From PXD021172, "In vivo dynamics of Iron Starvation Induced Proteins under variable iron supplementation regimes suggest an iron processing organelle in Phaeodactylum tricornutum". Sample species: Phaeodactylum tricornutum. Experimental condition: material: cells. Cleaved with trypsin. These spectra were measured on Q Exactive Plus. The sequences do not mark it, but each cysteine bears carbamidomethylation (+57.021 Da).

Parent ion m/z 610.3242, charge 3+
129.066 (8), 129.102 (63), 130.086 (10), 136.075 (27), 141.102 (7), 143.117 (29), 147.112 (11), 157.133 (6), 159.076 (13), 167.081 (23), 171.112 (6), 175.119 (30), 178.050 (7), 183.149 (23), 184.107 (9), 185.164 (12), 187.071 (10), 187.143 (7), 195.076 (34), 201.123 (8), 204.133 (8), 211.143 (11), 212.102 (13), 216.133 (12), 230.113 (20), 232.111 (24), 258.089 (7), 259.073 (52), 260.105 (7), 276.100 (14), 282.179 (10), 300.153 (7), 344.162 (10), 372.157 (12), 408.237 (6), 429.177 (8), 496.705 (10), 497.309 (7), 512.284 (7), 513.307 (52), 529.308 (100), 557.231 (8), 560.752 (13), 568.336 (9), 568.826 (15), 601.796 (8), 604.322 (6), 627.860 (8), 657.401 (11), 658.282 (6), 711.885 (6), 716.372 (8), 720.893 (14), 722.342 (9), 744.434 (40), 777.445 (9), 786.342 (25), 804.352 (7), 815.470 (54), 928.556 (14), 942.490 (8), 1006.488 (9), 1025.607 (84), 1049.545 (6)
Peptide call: QM[+15.9949]LGETQPLASKPGSIR
Certainty: 99%
Mods: oxidation on M2
Molecular formula: C77H133N23O26S
Calculated monoisotopic mass: 1827.9513 Da
Error: -0.3 ppm
Share of listed intensity explained: 68%
Backbone bonds with an ion: 10 of 16
From protein: Nucleoside diphosphate kinase (PTTT1_LOCUS5906, A0A8J9X075)
Taxon: Phaeodactylum tricornutum
Precursor neutral mass: 1827.951 Da
Residues the ladder does not order: Q1-M2, G4-E5, T6-Q7, P13-I16
Fragment assignments: 143.117 is internal LG-CO, 159.076 is internal AS, 171.112 is internal LG, 175.119 is y1, 183.149 is internal PL-CO, 187.071 is internal GE, 201.123 is internal SI, 211.143 is internal PL, 212.102 is b2-CH4SO, 216.133 is internal SK, 230.113 is internal TQ, 258.089 is b2-H2O, 259.073 is b2-NH3, 276.100 is b2, 282.179 is internal PLA, 300.153 is internal LGE, 372.157 is b3-NH3, 408.237 is y8 2+, 429.177 is b4-NH3, 497.309 is internal PLASK, 512.284 is y5-NH3, 513.307 is y10 2+, 529.308 is y5, 568.336 is y11-H2O 2+, 568.826 is y11-NH3 2+, 604.322 is prec-H2O 3+, 627.860 is y12 2+, 657.401 is y6, 658.282 is b6-H2O, 711.885 is y14-H2O 2+, 720.893 is y14 2+, 744.434 is y7, 786.342 is b7-H2O, 804.352 is b7, 815.470 is y8, 928.556 is y9, 1025.607 is y10